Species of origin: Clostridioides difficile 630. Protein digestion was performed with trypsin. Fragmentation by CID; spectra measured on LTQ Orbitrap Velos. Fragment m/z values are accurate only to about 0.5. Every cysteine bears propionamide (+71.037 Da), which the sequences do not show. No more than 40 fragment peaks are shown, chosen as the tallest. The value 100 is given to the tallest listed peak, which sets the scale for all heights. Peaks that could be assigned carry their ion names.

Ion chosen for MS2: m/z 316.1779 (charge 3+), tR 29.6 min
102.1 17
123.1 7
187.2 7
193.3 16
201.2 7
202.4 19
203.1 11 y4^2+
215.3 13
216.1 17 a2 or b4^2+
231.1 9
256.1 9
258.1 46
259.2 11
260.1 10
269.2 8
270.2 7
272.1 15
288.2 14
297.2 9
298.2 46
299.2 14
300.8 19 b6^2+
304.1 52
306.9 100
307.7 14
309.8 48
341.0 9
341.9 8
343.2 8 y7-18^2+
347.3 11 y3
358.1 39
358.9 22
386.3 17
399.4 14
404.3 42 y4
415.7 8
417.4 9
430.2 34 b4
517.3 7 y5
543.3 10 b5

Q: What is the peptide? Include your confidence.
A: DKGEIGSIK
Conf.: 0.99